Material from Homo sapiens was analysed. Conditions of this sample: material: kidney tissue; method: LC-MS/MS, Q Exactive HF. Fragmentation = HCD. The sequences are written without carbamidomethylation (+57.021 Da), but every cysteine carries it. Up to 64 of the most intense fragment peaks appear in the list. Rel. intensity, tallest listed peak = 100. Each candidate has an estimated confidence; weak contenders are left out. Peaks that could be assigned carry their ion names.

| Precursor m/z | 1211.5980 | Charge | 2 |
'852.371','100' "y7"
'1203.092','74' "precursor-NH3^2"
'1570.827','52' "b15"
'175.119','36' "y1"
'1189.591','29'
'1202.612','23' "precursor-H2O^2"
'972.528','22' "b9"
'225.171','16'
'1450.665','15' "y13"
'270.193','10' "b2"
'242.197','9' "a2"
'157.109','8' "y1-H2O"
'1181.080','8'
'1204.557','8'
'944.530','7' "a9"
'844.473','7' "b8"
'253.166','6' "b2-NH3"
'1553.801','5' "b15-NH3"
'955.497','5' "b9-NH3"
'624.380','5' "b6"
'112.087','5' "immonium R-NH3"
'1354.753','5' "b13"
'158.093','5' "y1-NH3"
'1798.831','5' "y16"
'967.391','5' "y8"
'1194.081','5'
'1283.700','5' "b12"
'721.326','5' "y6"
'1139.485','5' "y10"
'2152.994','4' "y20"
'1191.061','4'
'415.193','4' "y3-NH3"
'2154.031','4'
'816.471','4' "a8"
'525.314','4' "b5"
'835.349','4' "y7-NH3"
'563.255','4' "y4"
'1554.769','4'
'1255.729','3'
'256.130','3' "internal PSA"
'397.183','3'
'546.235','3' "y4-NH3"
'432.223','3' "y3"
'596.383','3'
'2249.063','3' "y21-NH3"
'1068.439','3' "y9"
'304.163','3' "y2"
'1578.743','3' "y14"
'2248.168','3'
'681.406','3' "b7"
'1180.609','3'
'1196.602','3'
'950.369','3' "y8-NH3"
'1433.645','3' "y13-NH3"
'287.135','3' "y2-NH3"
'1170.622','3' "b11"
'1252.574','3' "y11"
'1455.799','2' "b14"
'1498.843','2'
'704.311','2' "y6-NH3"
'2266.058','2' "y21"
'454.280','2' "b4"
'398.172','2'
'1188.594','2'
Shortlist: {"RIPSAVGYQPTLATDMGTMQER": 0.99}
Modifications: none
Formula: C102H168N30O34S2
Calculated mass: 2421.1781 Da
Precursor error: +1.4 ppm
Share of listed intensity explained: 83%
Bonds covered: 18 of 21
Species: Homo sapiens
Observed mass: 2421.181 Da
Order taken from the database: P3-S4, P10-T11, G17-T18